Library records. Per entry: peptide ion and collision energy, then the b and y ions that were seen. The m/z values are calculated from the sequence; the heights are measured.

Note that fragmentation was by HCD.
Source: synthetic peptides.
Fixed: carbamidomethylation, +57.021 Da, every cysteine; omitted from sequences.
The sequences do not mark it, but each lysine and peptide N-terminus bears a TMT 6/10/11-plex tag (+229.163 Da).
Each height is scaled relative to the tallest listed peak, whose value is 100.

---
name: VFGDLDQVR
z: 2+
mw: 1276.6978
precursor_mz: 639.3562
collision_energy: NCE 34
ions:
  - [175.119, 46, "y1"]
  - [274.187, 5, "y2"]
  - [329.239, 51, "b1"]
  - [402.246, 100, "y3"]
  - [476.307, 12, "b2"]
  - [517.273, 3, "y4"]
  - [533.328, 4, "b3"]
  - [648.355, 81, "b4"]
  - [745.384, 2, "y6"]
  - [761.440, 13, "b5"]
  - [802.405, 12, "y7"]
  - [876.466, 57, "b6"]
  - [949.474, 32, "y8"]
  - [1004.525, 19, "b7"]
  - [1103.593, 9, "b8"]

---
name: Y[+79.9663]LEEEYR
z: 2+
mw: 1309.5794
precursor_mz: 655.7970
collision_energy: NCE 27
ions:
  - [175.119, 26, "y1"]
  - [338.182, 100, "y2"]
  - [467.225, 20, "y3"]
  - [473.200, 8, "b1"]
  - [586.284, 4, "b2"]
  - [596.267, 17, "y4"]
  - [715.327, 21, "b3"]
  - [838.394, 5, "y6"]
  - [844.369, 24, "b4"]
  - [973.412, 83, "b5"]
  - [1136.475, 18, "b6"]

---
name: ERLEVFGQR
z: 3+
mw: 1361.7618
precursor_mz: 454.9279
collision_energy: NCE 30
ions:
  - [175.119, 58, "y1"]
  - [254.137, 11, "y4^2"]
  - [258.161, 36, "b2^2"]
  - [303.178, 4, "y2"]
  - [303.672, 2, "y5^2"]
  - [314.703, 4, "b3^2"]
  - [359.213, 7, "b1"]
  - [360.199, 49, "y3"]
  - [379.224, 73, "b4^2"]
  - [428.758, 27, "b5^2"]
  - [502.292, 51, "b6^2"]
  - [502.785, 36, "y8^2"]
  - [507.267, 100, "y4"]
  - [515.314, 3, "b2"]
  - [530.803, 66, "b7^2"]
  - [594.832, 71, "b8^2"]
  - [606.336, 59, "y5"]
  - [735.378, 22, "y6"]
  - [757.441, 5, "b4"]
  - [848.462, 20, "y7"]
  - [856.509, 4, "b5"]
  - [1003.577, 3, "b6"]
  - [1060.599, 8, "b7"]

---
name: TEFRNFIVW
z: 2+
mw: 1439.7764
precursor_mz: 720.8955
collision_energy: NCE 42
ions:
  - [205.097, 54, "y1"]
  - [304.166, 19, "y2"]
  - [331.218, 27, "b1"]
  - [382.219, 70, "b4^2"]
  - [439.240, 84, "b5^2"]
  - [460.260, 100, "b2"]
  - [512.774, 97, "b6^2"]
  - [569.316, 49, "b7^2"]
  - [607.329, 62, "b3"]
  - [618.851, 19, "b8^2"]
  - [678.361, 8, "y5"]
  - [763.430, 14, "b4"]
  - [834.462, 8, "y6"]
  - [877.473, 16, "b5"]
  - [981.531, 89, "y7"]
  - [1024.541, 32, "b6"]
  - [1110.573, 16, "y8"]
  - [1137.625, 19, "b7"]
  - [1236.694, 5, "b8"]

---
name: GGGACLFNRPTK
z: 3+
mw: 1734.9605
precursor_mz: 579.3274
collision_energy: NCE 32
ions:
  - [287.192, 6, "b1"]
  - [287.692, 16, "y3^2"]
  - [344.213, 3, "b2"]
  - [365.742, 4, "y4^2"]
  - [376.276, 19, "y1"]
  - [422.764, 4, "y5^2"]
  - [472.272, 12, "b4"]
  - [477.323, 11, "y2"]
  - [496.298, 3, "y6^2"]
  - [574.376, 100, "y3"]
  - [581.803, 50, "b9^2"]
  - [632.302, 39, "b5"]
  - [632.855, 3, "y8^2"]
  - [668.374, 4, "y9^2"]
  - [680.853, 4, "b11^2"]
  - [696.885, 3, "y10^2"]
  - [725.395, 6, "y11^2"]
  - [745.386, 39, "b6"]
  - [892.455, 12, "b7"]
  - [1006.498, 9, "b8"]

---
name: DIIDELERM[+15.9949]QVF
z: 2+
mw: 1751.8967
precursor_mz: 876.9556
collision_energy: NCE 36
ions:
  - [166.086, 8, "y1"]
  - [265.155, 7, "y2"]
  - [345.197, 100, "b1"]
  - [458.281, 53, "b2"]
  - [571.365, 31, "b3"]
  - [607.335, 38, "b8^2"]
  - [680.853, 2, "b9^2"]
  - [686.392, 99, "b4"]
  - [696.350, 5, "y5"]
  - [744.882, 15, "b10^2"]
  - [794.416, 10, "b11^2"]
  - [815.435, 51, "b5"]
  - [825.392, 2, "y6"]
  - [928.519, 30, "b6"]
  - [938.476, 3, "y7"]
  - [1057.562, 28, "b7"]
  - [1067.519, 9, "y8"]
  - [1182.546, 5, "y9"]
  - [1295.630, 3, "y10"]
  - [1408.714, 2, "y11"]

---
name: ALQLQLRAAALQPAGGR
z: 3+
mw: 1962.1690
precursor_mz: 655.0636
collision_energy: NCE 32
ions:
  - [175.119, 100, "y1"]
  - [229.130, 4, "y5^2"]
  - [289.162, 9, "y3"]
  - [301.207, 29, "b1"]
  - [360.199, 6, "y4"]
  - [414.291, 16, "b2"]
  - [457.252, 51, "y5"]
  - [526.843, 18, "b7^2"]
  - [542.350, 59, "b3"]
  - [585.310, 13, "y6"]
  - [590.849, 7, "y12^2"]
  - [597.880, 13, "b9^2"]
  - [633.398, 76, "b10^2"]
  - [689.940, 43, "b11^2"]
  - [698.394, 16, "y7"]
  - [711.420, 18, "y14^2"]
  - [753.970, 66, "b12^2"]
  - [769.432, 22, "y8"]
  - [775.450, 18, "y15^2"]
  - [783.493, 38, "b5"]
  - [831.992, 26, "y16^2"]
  - [838.014, 13, "b14^2"]
  - [840.469, 34, "y9"]
  - [895.036, 32, "b16^2"]
  - [911.506, 46, "y10"]